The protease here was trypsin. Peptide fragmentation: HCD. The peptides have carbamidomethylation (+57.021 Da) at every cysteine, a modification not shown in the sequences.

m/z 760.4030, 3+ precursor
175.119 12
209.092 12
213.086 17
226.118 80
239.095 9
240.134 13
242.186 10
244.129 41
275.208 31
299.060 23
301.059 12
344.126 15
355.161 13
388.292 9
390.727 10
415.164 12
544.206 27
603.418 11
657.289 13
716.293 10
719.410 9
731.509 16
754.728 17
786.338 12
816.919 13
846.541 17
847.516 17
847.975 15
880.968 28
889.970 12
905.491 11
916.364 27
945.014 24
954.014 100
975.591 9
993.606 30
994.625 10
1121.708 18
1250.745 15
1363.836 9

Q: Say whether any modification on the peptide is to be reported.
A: The answer is yes: acetylation on the N-terminus.

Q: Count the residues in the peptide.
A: 19 residues.

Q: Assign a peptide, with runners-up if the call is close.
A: (+42.01)-SDKPDMAEIEKFDKSKLKK [0.99]

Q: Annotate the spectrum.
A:
y2: 275.208
y3: 388.292
y5: 603.418
y6: 731.509
y7: 846.541
y8: 993.606
y9: 1121.708
y10: 1250.745
y11: 1363.836
y14^2: 847.975
y15^2: 905.491
y16^2: 954.014
b6: 716.293
b8: 916.364
y8-H2O: 975.591
y16-H2O^2: 945.014
b3-H2O: 355.161
prec-NH3^3: 754.728
internal-PD: 213.086
internal-KL: 242.186
internal-DK: 244.129
internal-PDM: 344.126
internal-PDMA: 415.164
internal-PDMAE: 544.206
internal-PDMAEI: 657.289

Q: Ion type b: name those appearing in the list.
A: b6 and b8.

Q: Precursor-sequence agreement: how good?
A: The error is -0.3 ppm, given a calculated m/z of 760.4032.